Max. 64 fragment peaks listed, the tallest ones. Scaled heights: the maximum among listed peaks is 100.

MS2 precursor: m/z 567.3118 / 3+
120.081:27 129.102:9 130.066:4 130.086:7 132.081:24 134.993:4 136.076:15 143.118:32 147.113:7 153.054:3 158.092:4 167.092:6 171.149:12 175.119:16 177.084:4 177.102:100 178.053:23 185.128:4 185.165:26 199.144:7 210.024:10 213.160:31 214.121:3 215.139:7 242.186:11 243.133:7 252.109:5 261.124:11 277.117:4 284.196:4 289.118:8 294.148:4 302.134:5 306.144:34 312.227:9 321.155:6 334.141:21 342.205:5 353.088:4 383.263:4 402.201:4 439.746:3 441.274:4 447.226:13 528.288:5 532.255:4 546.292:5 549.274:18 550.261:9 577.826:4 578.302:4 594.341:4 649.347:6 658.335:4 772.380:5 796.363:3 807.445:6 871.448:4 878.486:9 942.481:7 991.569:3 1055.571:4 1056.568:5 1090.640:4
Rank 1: (+57.02)-FELVVIAVNHNIM(+15.99)K - 55%; alternatively FE(+57.02)LVVIAVNHNIM(+15.99)K - 15%; alternatively other - 30%
Localization is not certain.
Identified fragments for the leading candidate: 120.08 is immonium F, 129.10 is y1-H2O, 130.09 is y1-NH3, 147.11 is y1, 177.10 is a1, 284.20 is internal-VIA, 294.15 is y2, 306.14 is a2, 312.23 is internal-LVV, 321.16 is y5-NH3(2+), 334.14 is b2, 342.21 is internal-ELV, 383.26 is internal-VVIA, 441.27 is internal-ELVV, 447.23 is b3, 528.29 is y9(2+), 546.29 is b4, 577.83 is y10(2+), 594.34 is y5-CH4SO, 658.34 is y5, 772.38 is y6, 807.45 is y7-CH4SO, 871.45 is y7, 878.49 is y8-CH4SO, 942.48 is y8, 991.57 is y9-CH4SO, 1055.57 is y9, 1056.57 is y9 isotope, 1090.64 is y10-CH4SO

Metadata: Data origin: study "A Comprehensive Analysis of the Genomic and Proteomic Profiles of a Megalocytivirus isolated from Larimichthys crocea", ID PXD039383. Species of origin: Megalocytivirus sp. Sample conditions: strain: FD201807; material: purified virions; genome: OQ475017. Digested with trypsin. For these measurements the instrument was Q Exactive HF and fragmentation was done by HCD.